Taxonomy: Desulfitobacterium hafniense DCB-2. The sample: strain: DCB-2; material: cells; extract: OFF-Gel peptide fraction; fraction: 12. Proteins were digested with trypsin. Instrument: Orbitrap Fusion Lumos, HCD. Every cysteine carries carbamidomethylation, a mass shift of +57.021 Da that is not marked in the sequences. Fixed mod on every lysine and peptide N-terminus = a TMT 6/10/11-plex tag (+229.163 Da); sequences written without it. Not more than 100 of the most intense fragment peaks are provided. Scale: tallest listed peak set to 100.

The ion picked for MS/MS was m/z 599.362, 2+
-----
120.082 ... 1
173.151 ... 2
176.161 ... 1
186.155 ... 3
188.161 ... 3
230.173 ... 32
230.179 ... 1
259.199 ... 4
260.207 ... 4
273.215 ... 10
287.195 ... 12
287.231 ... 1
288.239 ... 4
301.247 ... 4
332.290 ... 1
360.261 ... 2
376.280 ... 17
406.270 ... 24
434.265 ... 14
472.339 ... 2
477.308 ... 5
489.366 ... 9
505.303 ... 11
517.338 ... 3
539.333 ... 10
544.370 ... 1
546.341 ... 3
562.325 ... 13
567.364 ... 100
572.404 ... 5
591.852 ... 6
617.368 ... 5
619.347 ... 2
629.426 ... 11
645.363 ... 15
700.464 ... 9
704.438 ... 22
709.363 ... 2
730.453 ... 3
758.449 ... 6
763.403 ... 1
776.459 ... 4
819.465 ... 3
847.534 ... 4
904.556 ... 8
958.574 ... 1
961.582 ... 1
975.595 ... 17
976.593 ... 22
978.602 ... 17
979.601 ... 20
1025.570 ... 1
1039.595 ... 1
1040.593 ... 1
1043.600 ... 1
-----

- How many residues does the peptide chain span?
  It contains 7 residues.

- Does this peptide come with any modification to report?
  Yes, it is modified: oxidation on M5.

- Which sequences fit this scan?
  GFAGM(+15.99)IK
Confidence: secure, 99%

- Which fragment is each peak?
  imm F at 120.082 | whole tag at 230.173 | a1 at 259.199 | b1 at 287.195 | y1 at 376.280 | a2 at 406.270 | b2 at 434.265 | y2-NH3 at 472.339 | a3 at 477.308 | y2 at 489.366 | b3 at 505.303 | b4 at 562.325 | precursor-CH4SO++ at 567.364 | y3-CH4SO at 572.404 | y4-CH4SO at 629.426 | b5-CH4SO at 645.363 | y5-CH4SO at 700.464 | b5 at 709.363 | b6-CH4SO at 758.449 | y6-CH4SO at 847.534

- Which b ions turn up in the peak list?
  b1, b2, b3, b4 and b5.

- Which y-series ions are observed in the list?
  y1 and y2.

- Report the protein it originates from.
  Large ribosomal subunit protein uL3 (rplC, Q250N2), residues 121 to 127.

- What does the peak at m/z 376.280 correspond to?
  The ion observed at m/z 376.280 is y1. It represents the last residue (K), charge 1+.